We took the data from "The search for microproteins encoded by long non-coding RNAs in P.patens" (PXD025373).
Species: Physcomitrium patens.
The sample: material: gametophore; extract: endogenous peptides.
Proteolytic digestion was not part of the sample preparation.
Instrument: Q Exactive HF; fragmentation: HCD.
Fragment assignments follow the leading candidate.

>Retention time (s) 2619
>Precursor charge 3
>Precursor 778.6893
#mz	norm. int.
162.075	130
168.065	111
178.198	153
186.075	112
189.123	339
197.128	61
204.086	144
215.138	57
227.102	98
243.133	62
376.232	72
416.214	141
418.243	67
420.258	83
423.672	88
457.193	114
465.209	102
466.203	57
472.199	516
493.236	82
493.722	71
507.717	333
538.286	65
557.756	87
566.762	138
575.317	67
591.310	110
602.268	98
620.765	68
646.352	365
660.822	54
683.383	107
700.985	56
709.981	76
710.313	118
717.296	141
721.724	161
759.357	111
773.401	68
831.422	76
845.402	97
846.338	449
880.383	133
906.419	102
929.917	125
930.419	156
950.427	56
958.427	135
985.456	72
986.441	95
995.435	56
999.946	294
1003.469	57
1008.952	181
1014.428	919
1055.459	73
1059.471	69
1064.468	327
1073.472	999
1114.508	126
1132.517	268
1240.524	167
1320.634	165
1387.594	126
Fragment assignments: 189.12: y2; 215.14: internal-EI-28; 227.10: internal-EP; 243.13: internal-EI; 423.67: b7^2; 465.21: b4; 472.20: b8^2; 507.72: b9^2; 602.27: b5; 620.77: b11^2; 660.82: y12^2; 717.30: b6; 846.34: b7; 880.38: b15^2; 929.92: b16^2; 930.42: b16^2+i; 958.43: b17^2; 999.95: b18-18^2; 1008.95: b18^2; 1014.43: b9; 1064.47: b19-18^2; 1073.47: b19^2; 1240.52: b11; 1320.63: y12; 1387.59: b12
Best candidate: [Acetyl]-ADVHHDEPAPEFKEDVGTEIG
ID confidence: 0.99
Elemental formula: C101H148N26O38 | Mass error: +0.6 ppm | Bond coverage: 13 of 20 | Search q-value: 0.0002 | From protein: Eukaryotic translation initiation factor 2 subunit beta (LOC112278435, A9TPF7) | Species: Physcomitrium patens | Observed mass: 2333.046 Da | Order taken from the database: A1-H4, P10-E11, K13-D15, I20-G21